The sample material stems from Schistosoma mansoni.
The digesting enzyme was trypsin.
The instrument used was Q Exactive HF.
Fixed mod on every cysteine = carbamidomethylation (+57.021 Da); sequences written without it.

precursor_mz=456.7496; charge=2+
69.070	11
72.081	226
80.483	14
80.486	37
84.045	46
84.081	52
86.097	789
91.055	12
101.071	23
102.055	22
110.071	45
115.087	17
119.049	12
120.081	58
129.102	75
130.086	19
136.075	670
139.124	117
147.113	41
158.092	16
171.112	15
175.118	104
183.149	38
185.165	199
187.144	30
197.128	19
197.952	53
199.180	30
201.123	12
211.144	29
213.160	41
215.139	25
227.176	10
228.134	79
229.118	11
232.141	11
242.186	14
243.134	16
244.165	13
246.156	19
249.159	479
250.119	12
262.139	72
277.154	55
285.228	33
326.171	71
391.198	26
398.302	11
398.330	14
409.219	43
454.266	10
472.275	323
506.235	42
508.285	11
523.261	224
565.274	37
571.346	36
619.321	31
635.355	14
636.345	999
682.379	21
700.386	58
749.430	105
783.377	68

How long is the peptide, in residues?
7 amino acid residues.

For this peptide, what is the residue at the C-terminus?
Arginine, symbol R.

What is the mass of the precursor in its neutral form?
911.485 Da, obtained as 2 × (m/z − 1.00728).

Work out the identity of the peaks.
175.118 y1 +R
246.156 y2 +A
409.219 y3 +Y
523.261 y4 +N
636.345 y5 +L
749.430 y6 +I
277.154 b2 +YI
158.092 y1-NH3
506.235 y4-NH3
619.321 y5-NH3
249.159 a2
199.180 internal-IL-CO
227.176 internal-IL
228.134 internal-LN
391.198 internal-LNY
86.097 imm(L/I)
136.075 imm(Y)

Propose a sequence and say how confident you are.
- YILNYAR (confidence 99%)

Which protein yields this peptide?
Beta-hexosaminidase (G4VHP9), residues 239 to 245.

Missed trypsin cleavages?
No missed cleavages.